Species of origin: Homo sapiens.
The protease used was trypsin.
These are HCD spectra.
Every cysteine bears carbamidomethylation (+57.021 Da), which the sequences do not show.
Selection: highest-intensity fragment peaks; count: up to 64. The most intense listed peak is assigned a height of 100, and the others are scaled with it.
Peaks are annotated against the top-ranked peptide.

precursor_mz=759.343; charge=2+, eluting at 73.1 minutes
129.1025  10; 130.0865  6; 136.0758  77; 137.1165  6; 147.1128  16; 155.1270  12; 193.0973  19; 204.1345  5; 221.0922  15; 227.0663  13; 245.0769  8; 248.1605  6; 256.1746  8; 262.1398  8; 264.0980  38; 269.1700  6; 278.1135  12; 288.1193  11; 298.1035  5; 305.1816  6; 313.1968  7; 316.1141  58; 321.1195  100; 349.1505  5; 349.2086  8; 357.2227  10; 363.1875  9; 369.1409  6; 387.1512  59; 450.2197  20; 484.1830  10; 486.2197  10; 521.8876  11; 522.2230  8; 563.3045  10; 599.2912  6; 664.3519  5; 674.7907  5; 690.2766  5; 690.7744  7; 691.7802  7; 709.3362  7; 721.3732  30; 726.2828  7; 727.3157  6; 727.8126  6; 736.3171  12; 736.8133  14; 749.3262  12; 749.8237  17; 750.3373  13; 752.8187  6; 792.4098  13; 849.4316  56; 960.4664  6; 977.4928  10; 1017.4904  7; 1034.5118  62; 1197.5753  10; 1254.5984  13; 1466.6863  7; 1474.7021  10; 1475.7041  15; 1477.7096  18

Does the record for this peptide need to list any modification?
Yes; carbamylation on the N-terminus.

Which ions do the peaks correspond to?
147.1128: y1; 262.1398: y2; 363.1875: y3; 450.2197: y4; 563.3045: y5; 664.3519: y6; 721.3732: y7; 792.4098: y8; 849.4316: y9; 977.4928: y10; 1034.5118: y11; 1197.5753: y12; 599.2912: y12 2+; 1254.5984: y13; 709.3362: y14 2+; 264.0980: b2; 321.1195: b3; 484.1830: b4; 726.2828: b7; 129.1025: y1-H2O; 130.0865: y1-NH3; 960.4664: y10-NH3; 1017.4904: y11-NH3; 750.3373: precursor-H2O 2+; 193.0973: int YG-CO; 221.0922: int YG; 278.1135: int GYG; 349.1505: int YGQ; 136.0758: Imm-Y

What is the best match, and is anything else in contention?
[Carbamyl]-GYGYGQGAGTLSTDK (90%)

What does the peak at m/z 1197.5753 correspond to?
Peak m/z 1197.5753 -> y12: the last 12 residues (YGQGAGTLSTDK), charge 1+.

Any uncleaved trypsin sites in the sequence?
Zero missed sites.

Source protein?
Cysteine and glycine-rich protein 1 (CSRP1, P21291), residues 70 to 84.